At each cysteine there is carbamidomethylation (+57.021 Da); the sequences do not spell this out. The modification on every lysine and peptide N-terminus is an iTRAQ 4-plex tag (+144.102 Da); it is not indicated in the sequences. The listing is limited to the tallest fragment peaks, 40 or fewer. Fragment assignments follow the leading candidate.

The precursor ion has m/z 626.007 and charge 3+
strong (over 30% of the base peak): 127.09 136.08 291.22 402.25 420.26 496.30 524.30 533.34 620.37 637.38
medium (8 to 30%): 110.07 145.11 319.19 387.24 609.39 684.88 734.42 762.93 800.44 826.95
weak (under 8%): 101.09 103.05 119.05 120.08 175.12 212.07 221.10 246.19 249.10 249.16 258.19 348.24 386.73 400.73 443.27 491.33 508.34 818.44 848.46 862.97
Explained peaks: 524.30 b3 | 402.25 y2-H2O | 291.22 y1 | 420.26 y2 | 637.38 b4 | 533.34 y3 | 136.08 immonium Y | 496.30 a3 | 620.37 y4 | 387.24 b2 | 110.07 immonium H | 800.44 b5 | 734.42 y5 | 609.39 a4 | 145.11 tag ion | 319.19 b4^2 | 400.73 b5^2 | 258.19 b1 | 848.46 y6
Proposed sequence: LEHLYLN(deam)NNSIEK - favoured or LEHLYLNNNSIEK isolated at M+1 - outside chance or LEHLYLNN(deam)NSIEK - outside chance
Source protein: Prolargin (PRELP, P51888); Position in protein: 313-325; Observed mass: 1874.999 Da

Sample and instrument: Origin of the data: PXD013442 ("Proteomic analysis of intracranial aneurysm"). Material from Homo sapiens was analysed. Conditions of this sample: material: brain vessel tissue; groups in itraq mix: control and three intracranial aneurysm subgroups (pooled). Protein digestion was performed with trypsin. Note that the data were acquired on LTQ Orbitrap with HCD fragmentation.